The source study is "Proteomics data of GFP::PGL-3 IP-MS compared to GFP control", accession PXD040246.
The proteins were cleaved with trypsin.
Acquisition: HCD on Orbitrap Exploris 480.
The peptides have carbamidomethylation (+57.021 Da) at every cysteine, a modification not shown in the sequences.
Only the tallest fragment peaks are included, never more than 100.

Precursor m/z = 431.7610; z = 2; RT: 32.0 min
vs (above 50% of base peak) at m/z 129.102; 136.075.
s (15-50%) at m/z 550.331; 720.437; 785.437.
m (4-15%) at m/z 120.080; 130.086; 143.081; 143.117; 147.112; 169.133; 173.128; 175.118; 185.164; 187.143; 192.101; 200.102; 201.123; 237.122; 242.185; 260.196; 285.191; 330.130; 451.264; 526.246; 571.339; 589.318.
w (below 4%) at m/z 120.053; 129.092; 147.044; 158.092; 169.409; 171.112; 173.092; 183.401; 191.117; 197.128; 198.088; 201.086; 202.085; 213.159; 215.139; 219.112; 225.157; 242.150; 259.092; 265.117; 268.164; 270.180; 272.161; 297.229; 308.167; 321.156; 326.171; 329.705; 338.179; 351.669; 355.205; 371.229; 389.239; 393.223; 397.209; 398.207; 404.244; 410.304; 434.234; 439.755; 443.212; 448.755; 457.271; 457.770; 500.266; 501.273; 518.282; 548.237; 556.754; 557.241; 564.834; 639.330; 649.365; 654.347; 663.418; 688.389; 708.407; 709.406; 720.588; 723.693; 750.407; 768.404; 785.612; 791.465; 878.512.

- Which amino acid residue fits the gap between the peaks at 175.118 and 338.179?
  For a gap of 163.061, the match is tyrosine (Y), with residue mass 163.063.

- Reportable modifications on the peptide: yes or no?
  The answer is no.

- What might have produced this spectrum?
  AAGLVIYR, probability 99%

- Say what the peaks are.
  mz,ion
136.075,immonium Y
143.081,b2
158.092,y1-NH3
175.118,y1
200.102,b3
242.150,AGL internal
270.180,GLV internal
321.156,y2-NH3
338.179,y2
434.234,y3-NH3
451.264,y3
550.331,y4
663.418,y5
720.437,y6
791.465,y7

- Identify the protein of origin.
  Bis(5'-nucleosyl)-tetraphosphatase [asymmetrical] (ndx-4, Q9U2M7), residues 5 to 12.

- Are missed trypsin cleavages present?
  It has none.